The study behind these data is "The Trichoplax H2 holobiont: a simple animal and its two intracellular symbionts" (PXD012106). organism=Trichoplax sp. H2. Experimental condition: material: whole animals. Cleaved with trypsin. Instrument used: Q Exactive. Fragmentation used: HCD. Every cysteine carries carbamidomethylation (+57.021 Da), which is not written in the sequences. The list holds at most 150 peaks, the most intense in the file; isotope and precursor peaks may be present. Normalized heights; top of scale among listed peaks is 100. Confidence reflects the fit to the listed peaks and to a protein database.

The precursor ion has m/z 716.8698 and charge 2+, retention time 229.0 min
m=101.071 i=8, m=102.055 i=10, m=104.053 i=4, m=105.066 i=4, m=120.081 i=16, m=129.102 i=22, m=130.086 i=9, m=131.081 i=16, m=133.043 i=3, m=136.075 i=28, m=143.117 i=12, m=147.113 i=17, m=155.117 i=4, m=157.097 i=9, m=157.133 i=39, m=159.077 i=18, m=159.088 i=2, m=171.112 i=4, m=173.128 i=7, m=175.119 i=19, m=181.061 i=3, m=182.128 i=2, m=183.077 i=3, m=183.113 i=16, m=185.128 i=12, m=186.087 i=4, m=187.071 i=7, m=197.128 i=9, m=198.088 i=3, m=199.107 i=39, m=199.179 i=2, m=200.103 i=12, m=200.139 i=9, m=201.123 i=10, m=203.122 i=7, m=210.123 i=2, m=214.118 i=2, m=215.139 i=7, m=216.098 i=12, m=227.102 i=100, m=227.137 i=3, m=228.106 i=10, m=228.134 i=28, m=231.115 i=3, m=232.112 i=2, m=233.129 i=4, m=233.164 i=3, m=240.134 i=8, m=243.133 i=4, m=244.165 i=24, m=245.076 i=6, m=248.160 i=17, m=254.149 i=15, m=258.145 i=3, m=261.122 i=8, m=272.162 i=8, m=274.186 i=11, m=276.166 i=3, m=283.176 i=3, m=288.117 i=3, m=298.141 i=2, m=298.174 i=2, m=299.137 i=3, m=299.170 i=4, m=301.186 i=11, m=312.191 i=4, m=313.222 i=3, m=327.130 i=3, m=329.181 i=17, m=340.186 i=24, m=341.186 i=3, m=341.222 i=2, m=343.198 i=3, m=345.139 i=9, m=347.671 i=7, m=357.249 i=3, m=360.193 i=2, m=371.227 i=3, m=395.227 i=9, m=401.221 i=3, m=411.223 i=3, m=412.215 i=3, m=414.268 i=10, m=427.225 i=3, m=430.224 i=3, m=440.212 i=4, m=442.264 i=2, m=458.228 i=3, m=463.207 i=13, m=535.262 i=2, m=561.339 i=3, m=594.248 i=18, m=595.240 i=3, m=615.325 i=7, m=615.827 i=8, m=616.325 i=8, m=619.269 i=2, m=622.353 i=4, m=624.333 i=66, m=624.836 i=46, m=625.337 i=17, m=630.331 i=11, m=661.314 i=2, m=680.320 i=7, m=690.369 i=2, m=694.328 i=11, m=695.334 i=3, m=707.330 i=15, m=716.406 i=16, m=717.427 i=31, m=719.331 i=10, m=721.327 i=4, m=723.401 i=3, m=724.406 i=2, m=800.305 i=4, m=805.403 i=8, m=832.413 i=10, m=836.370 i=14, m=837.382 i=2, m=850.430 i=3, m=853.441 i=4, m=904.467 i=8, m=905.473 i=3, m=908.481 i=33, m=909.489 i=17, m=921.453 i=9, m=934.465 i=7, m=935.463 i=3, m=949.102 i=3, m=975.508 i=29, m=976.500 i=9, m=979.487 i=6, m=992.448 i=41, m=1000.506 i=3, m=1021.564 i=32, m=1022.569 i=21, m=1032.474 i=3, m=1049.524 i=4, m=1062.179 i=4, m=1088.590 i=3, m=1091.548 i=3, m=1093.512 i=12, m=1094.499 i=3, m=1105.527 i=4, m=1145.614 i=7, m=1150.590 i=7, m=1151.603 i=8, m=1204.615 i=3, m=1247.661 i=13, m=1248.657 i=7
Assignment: SAEGIAVDEFGLPK
Match confidence: very strong, 99%
Molecular formula: C64H101N15O22
Calculated mass: 1431.7246 Da
Mass error: +0.3 ppm
Backbone bonds with an ion: 12 of 13
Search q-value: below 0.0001
Source protein: Charged multivesicular body protein 5 (TRIADDRAFT_64290, B3S8N7)
Measured neutral mass: 1431.725 Da
Order taken from the database: S1-A2
Fragment ions: 102.06 immonium E, 120.08 immonium F, 129.10 y1-H2O, 130.09 y1-NH3, 131.08 a2, 147.11 y1, 159.08 b2, 227.14 y2-NH3, 244.17 y2, 288.12 b3, 327.13 b4-H2O, 345.14 b4, 357.25 y3, 414.27 y4, 440.21 b5-H2O, 458.23 b5, 561.34 y5, 690.37 y6, 805.40 y7, 904.47 y8, 905.47 y8 iso1, 975.51 y9, 1088.59 y10, 1145.61 y11
Likely co-fragmented peptide: ALPEIGQTNLFTK (2+, m/z 716.40): 185.13 b2, 248.16 y2, 395.23 y3, 411.22 b4, 622.35 y5, 723.40 y6, 908.48 y8, 1021.56 y9, 1247.66 y11